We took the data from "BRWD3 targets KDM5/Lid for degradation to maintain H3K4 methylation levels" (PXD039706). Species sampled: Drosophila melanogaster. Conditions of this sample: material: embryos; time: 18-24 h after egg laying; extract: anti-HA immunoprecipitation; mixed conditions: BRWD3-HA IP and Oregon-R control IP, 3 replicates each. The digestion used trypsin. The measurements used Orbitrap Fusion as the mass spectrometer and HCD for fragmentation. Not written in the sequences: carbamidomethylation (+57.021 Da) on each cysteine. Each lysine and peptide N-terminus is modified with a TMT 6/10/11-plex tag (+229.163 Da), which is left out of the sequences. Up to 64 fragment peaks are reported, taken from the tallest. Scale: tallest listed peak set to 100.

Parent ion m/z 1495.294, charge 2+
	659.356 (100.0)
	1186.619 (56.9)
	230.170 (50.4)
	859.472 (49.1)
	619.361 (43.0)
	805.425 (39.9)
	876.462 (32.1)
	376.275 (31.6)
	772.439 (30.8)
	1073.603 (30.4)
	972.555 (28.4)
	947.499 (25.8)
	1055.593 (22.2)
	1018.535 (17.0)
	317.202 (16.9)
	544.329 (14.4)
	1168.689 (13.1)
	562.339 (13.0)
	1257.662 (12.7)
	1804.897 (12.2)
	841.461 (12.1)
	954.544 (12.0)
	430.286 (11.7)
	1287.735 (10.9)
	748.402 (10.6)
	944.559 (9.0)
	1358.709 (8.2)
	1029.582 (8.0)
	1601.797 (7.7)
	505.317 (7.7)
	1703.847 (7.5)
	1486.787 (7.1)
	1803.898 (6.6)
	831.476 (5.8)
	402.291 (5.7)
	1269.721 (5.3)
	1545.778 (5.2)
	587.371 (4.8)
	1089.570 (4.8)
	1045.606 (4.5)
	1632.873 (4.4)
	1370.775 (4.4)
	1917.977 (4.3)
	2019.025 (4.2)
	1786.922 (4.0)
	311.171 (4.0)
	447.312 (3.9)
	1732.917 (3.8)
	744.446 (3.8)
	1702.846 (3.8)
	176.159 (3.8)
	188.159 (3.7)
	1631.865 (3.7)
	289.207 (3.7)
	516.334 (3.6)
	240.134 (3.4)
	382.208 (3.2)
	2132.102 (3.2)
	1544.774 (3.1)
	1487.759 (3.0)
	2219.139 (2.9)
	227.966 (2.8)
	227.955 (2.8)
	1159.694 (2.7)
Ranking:
#1 SLNDLSLTITTGGETAPAAAAGEGGEK (99%)
Mods: only the fixed ones
Formula: C121[13C]8H215N31[15N]2O47
Calculated mass: 2988.5657 Da
Intensity explained: 93%
Bond coverage: 26 of 26
Protein match: LD30155p (lost, Q9VN21)
Order taken from the database: none
What each peak is:
- 230.170: whole tag
- 240.134: internal APA
- 289.207: a1
- 311.171: internal APAA
- 317.202: b1
- 376.275: y1
- 382.208: internal PAAAA
- 402.291: a2
- 430.286: b2
- 505.317: y2
- 516.334: a3
- 544.329: b3
- 562.339: y3
- 619.361: y4
- 659.356: b4
- 744.446: a5
- 748.402: y5
- 772.439: b5
- 805.425: y6
- 831.476: a6
- 841.461: b6-H2O
- 859.472: b6
- 876.462: y7
- 944.559: a7
- 947.499: y8
- 954.544: b7-H2O
- 972.555: b7
- 1018.535: y9
- 1045.606: a8
- 1055.593: b8-H2O
- 1073.603: b8
- 1089.570: y10
- 1186.619: y11
- 1257.662: y12
- 1269.721: b10-H2O
- 1287.735: b10
- 1358.709: y13
- 1370.775: b11-H2O
- 1486.787: p-NH3^2
- 1487.759: y14
- 1544.774: y15
- 1545.778: y15+i
- 1601.797: y16
- 1631.865: b14
- 1632.873: b14+i
- 1702.846: y17
- 1703.847: y17+i
- 1732.917: b15
- 1786.922: b16-NH3
- 1803.898: y18
- 1804.897: y18+i